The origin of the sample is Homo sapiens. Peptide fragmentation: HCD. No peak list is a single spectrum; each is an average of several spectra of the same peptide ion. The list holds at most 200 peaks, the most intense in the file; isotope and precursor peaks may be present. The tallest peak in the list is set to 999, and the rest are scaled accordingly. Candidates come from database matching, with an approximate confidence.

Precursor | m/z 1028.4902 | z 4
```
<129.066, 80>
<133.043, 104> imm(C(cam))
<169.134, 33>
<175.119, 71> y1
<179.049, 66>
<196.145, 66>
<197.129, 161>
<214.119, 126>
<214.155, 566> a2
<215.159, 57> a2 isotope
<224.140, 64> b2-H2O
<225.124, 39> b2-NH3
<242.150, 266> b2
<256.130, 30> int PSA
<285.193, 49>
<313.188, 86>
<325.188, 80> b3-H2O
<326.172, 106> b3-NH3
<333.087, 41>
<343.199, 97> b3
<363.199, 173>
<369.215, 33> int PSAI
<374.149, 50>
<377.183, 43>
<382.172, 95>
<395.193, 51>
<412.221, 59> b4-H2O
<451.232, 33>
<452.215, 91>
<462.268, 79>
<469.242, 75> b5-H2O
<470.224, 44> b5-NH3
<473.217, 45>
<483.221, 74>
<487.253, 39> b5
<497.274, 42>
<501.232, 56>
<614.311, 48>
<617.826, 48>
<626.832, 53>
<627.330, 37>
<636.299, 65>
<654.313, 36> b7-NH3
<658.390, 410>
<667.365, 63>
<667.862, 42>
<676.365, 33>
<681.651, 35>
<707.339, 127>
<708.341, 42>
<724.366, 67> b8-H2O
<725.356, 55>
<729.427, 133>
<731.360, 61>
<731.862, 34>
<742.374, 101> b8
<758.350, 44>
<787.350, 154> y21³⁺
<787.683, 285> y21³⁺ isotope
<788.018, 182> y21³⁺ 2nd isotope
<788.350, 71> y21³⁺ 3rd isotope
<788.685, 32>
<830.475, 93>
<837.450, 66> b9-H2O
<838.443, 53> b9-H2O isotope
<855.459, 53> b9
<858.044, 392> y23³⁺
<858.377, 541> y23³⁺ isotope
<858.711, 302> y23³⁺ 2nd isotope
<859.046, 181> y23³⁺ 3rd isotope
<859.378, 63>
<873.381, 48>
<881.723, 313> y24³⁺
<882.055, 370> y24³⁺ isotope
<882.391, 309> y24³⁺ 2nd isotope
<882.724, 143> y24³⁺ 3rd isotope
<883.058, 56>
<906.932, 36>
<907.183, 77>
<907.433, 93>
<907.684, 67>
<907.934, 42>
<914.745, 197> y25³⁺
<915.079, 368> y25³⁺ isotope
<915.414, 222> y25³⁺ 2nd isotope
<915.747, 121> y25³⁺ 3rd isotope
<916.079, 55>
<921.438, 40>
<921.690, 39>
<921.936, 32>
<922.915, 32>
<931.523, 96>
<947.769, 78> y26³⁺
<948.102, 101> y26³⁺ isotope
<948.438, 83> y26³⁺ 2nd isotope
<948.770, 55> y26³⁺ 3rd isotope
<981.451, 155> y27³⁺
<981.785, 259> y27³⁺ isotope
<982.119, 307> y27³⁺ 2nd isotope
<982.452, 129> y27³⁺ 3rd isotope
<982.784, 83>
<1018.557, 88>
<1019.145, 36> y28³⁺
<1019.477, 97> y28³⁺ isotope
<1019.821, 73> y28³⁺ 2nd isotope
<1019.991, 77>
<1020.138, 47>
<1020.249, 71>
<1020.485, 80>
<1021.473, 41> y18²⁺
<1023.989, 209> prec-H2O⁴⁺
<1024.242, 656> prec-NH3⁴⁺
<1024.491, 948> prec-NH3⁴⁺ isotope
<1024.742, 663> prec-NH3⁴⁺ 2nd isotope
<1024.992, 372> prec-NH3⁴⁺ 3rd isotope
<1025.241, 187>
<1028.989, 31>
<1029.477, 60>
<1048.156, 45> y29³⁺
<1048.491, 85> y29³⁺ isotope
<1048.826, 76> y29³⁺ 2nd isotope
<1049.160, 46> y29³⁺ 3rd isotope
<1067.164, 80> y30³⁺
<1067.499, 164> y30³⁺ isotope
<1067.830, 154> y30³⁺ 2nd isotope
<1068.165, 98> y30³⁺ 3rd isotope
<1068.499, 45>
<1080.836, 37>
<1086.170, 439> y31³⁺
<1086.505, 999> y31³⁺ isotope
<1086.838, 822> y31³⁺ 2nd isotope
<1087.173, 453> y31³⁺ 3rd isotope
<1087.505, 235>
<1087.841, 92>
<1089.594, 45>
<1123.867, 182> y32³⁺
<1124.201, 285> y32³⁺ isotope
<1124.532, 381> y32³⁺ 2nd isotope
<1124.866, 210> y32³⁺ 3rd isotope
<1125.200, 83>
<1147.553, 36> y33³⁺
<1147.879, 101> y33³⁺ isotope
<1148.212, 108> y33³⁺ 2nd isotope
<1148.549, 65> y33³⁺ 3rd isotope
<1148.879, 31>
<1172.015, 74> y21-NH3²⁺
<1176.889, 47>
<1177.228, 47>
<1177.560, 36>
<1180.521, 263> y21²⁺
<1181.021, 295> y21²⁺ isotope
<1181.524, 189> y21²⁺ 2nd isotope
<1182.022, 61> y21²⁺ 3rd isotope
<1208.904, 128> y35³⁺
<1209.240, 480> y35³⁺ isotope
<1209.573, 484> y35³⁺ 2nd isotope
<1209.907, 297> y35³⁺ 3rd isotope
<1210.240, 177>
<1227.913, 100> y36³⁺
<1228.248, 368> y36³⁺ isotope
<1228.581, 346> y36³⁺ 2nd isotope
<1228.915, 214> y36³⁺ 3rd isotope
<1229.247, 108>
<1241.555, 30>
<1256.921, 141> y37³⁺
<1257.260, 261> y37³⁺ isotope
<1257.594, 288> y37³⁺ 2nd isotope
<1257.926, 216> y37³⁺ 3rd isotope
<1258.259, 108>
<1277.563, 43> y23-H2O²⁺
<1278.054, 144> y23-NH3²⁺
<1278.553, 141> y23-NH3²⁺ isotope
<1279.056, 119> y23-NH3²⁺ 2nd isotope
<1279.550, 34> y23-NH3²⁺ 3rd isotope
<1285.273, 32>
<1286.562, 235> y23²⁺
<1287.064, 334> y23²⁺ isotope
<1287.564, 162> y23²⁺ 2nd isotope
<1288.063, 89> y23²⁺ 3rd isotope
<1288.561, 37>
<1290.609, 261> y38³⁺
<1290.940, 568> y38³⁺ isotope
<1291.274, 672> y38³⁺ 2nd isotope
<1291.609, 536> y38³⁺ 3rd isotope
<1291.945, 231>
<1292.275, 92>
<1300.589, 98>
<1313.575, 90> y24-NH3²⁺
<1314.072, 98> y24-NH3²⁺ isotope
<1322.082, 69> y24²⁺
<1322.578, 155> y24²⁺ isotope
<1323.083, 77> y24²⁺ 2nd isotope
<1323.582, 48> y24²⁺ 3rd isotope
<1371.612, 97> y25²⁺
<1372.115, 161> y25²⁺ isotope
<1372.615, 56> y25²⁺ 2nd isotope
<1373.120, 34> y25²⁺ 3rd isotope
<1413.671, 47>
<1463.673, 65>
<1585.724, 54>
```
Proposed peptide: QITSGPSAIGGSITVVAPDSC[Carbamidomethyl]APC[Carbamidomethyl]QPRSSSFSC[Carbamidomethyl]GSSRSVR
Est. probability: 90%
Lower-ranked matches: none in contention
PTMs: carbamidomethylation on C21, carbamidomethylation on C24 and carbamidomethylation on C33; Calculated mass: 4109.9317 Da; Order taken from the database: Q1-I2, P6-S7, P18-D19, S20-A22, P23-V39